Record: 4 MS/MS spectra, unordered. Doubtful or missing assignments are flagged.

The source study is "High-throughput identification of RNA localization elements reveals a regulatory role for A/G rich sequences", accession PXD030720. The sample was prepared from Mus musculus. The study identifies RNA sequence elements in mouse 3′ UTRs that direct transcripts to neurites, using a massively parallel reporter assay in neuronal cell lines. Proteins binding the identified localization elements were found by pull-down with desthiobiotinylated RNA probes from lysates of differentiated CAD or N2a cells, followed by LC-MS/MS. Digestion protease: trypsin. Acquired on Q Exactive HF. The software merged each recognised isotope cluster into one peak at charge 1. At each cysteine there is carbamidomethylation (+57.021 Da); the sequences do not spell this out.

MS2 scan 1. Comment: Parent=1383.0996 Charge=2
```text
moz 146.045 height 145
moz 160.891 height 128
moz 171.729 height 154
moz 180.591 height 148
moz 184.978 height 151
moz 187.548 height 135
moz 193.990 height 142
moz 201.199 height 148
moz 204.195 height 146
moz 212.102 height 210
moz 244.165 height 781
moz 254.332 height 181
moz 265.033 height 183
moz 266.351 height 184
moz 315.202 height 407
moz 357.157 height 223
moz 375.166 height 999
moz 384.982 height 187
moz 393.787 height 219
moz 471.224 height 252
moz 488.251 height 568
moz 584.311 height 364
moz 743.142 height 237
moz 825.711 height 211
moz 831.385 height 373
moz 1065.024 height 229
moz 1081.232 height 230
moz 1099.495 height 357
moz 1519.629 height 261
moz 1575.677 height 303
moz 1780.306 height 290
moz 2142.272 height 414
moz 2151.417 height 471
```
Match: NPYLLSEEEDGDGDASIENSDAEAPK
Confidence: 0.90
Modified residues: none
Molecular formula: C114H173N29O51
Cleavages seen: 7 of 25
Fragment ions: 212.102 is b2, 244.165 is y2, 315.202 is y3, 357.157 is b3-H2O, 375.166 is b3, 471.224 is b4-NH3, 488.251 is b4, 584.311 is b5-NH3, 831.385 is y8, 1575.677 is y16

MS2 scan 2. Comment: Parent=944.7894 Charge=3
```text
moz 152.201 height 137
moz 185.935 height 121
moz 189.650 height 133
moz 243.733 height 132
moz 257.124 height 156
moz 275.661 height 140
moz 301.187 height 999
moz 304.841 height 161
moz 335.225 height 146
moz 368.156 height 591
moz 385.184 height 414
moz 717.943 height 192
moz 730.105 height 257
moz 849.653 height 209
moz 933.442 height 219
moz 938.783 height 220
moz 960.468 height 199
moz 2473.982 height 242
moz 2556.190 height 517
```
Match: QQQQQQQQQQQQQQQHVTSWPGK
Confidence: 0.60
Fragment ions: 257.124 is b2, 301.187 is y3, 368.156 is b3-NH3, 385.184 is b3, 938.783 is precursor-H2O+++

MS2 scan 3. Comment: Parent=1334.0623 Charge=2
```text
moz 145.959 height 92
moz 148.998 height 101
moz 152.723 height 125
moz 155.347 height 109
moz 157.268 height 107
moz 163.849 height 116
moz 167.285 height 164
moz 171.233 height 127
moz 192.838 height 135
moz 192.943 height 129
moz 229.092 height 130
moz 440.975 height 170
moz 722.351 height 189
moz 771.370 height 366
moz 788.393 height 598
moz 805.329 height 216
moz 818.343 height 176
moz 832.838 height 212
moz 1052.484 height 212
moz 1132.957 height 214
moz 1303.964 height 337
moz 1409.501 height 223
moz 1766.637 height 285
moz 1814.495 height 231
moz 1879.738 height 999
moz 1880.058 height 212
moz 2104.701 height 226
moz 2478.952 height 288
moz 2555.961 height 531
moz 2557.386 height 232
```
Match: GGNVFEALIQDDSEEEEEEEENR
Confidence: 0.60
Fragment ions: 229.092 is b3, 771.370 is b8-NH3, 788.393 is b8, 805.329 is y6, 1766.637 is y14, 1879.738 is y15

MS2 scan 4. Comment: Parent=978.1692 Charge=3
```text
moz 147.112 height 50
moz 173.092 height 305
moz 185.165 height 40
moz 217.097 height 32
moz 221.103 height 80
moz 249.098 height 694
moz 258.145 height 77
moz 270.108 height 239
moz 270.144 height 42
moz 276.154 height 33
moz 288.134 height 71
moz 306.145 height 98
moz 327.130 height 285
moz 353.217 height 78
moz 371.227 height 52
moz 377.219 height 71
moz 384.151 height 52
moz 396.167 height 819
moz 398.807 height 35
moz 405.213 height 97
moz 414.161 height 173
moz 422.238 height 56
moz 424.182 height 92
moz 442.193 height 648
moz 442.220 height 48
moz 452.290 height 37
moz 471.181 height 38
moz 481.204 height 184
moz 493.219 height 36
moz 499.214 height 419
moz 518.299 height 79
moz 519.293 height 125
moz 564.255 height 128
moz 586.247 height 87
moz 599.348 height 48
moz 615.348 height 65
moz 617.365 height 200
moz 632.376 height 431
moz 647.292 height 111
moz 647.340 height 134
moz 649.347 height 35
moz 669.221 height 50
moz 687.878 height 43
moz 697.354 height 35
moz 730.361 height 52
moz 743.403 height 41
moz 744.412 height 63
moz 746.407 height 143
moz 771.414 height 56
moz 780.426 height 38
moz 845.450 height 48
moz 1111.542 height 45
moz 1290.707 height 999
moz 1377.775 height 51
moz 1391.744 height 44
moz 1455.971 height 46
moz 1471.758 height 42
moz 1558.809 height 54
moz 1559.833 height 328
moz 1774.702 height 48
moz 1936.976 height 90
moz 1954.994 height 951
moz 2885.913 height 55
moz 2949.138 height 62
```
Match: FSAVLVEPPPLNLPSAGLSSQELSGPGDGP
Confidence: 0.90
Modified residues: none
Molecular formula: C131H206N32O44
Cleavages seen: 10 of 29
Fragment ions: 173.092 is y2, 217.097 is b2-H2O, 258.145 is internal SAV, 270.108 is y3-H2O, 288.134 is b3-H2O, 306.145 is b3, 327.130 is y4-H2O, 371.227 is internal SAVL, 377.219 is a4, 405.213 is b4, 422.238 is internal PPLN, 424.182 is y5-H2O, 442.193 is y5, 481.204 is y6-H2O, 499.214 is y6, 518.299 is b5, 519.293 is internal PPPLN, 586.247 is y7, 617.365 is b6, 632.376 is internal PPPLNL, 746.407 is b7, 1377.775 is b13